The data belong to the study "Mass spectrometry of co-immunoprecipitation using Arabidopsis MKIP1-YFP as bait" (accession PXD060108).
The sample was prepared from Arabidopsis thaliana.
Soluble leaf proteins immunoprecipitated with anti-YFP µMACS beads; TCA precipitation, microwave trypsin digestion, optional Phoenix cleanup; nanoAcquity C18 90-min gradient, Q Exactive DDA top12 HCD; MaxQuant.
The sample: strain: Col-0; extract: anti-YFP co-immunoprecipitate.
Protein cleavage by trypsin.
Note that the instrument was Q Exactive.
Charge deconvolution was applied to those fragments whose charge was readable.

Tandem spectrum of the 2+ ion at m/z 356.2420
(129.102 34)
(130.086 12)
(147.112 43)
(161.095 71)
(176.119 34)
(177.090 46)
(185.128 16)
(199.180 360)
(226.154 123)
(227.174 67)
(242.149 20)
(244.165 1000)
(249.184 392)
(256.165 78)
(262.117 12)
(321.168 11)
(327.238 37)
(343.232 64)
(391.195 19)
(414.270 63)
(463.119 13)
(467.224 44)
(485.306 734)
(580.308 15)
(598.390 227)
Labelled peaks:
147.112: y1 +K
244.165: y2 +P
343.232: y3 +V
414.270: y4 +A
485.306: y5 +A
598.390: y6 +I
227.174: b2 +II
129.102: y1-H2O
130.086: y1-NH3
226.154: y2-H2O
199.180: a2
185.128: int IA
242.149: int AAV
256.165: int IAA
Best candidate: IIAAVPK - 0.99
Modified residues: none
Molecular formula: C34H62N8O8
Calculated mass: 710.4691 Da
Matched intensity: 80%
Bonds covered: 6 of 6
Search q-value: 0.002
Neutral mass: 710.469 Da
Residues the ladder does not order: none